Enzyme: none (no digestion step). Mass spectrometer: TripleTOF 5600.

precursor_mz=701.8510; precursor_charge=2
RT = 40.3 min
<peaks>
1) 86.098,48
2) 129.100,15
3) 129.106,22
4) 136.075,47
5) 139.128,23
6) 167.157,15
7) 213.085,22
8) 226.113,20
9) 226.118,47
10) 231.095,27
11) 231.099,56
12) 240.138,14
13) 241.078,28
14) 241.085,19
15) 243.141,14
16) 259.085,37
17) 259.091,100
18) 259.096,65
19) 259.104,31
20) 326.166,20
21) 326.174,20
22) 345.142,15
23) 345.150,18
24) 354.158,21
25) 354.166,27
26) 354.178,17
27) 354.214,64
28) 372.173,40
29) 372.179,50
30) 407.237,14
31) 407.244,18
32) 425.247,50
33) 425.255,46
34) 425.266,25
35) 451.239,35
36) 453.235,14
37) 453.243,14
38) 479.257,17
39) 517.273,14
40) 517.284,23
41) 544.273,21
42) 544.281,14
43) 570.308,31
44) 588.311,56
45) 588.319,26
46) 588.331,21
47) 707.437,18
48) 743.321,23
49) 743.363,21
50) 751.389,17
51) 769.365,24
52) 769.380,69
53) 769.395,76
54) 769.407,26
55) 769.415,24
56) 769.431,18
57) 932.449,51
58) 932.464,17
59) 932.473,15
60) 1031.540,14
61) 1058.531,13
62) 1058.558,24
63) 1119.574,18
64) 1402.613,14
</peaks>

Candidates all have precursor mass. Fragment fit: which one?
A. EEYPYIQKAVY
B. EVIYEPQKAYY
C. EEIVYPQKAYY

Answer: C

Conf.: very high
Marked peaks: immonium L/I 86.098; immonium Y 136.075; a(2) 231.099; b(2)-H2O 241.085; b(2) 259.091; y(2) 345.142; b(3)-H2O 354.166; PQK internal 354.214; b(3) 372.179; b(4)-H2O 453.235; y(4) 544.273; PQKAY internal 588.319; y(6) 769.395; y(7) 932.449; y(8) 1031.540; b(9) 1058.558